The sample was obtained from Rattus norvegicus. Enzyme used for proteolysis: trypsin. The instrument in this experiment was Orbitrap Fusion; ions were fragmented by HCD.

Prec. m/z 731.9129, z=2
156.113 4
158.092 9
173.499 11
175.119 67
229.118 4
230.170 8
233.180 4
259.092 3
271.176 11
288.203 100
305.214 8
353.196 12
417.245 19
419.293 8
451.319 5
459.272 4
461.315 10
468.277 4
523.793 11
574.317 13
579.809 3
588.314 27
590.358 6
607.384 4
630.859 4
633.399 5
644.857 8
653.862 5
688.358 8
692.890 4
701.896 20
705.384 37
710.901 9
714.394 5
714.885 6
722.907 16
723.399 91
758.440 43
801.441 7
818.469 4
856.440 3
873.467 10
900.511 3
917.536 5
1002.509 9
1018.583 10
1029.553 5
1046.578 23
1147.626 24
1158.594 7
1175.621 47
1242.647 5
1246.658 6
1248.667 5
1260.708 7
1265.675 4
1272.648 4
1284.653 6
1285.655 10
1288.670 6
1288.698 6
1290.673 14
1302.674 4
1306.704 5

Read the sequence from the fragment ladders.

The precursor at m/z 731.9129 with charge 2+ has a neutral mass of 1461.811 Da.

In the y series, reading runs from the C-terminus and begins at water plus a proton (19.018):
y1 175.119: +156.101 = R
y2 288.203: +113.084 = L/I
y3 417.245: +129.042 = E
y? 758.440: +341.195 = a gap of unknown composition
y? 873.467: +115.027 = D
y? 1002.509: +129.042 = E
Interval from the last y ion to the full peptide (MH+): 460.31 = R with the terminal +304.21

Here is the b series, read from the N-terminus and starting from a proton (1.007):
b1 461.315: +460.308 = R with the terminal +304.21
b2 590.358: +129.043 = E
b3 705.384: +115.026 = D
b4 818.469: +113.085 = L/I
b5 917.536: +99.067 = V
b6 1046.578: +129.042 = E
b7 1175.621: +129.043 = E
b8 1288.698: +113.077 = L/I
What remains between the final b ion and the whole peptide (MH+, less water)? 156.11 = R

The match is the peptide [TMTpro]-REDLVEEIR. Its calculated mass is 1461.811 Da. The masses do not tell L from I, so that choice is not read from the ladders.

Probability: 99%
What each peak is: 158.092 = y1-NH3 | 175.119 = y1 | 229.118 = int(DL) | 259.092 = int(EE) | 271.176 = y2-NH3 | 288.203 = y2 | 305.214 = intact tag | 417.245 = y3 | 459.272 = b5 2+ | 461.315 = b1 | 523.793 = b6 2+ | 588.314 = b7 2+ | 590.358 = b2 | 644.857 = b8 2+ | 688.358 = b3-NH3 | 705.384 = b3 | 722.907 = parent-H2O 2+ | 723.399 = parent-NH3 2+ | 758.440 = y6 | 801.441 = b4-NH3 | 818.469 = b4 | 856.440 = y7-NH3 | 873.467 = y7 | 900.511 = b5-NH3 | 917.536 = b5 | 1002.509 = y8 | 1018.583 = a6 | 1029.553 = b6-NH3 | 1046.578 = b6 | 1147.626 = a7 | 1158.594 = b7-NH3 | 1175.621 = b7 | 1260.708 = a8 | 1288.698 = b8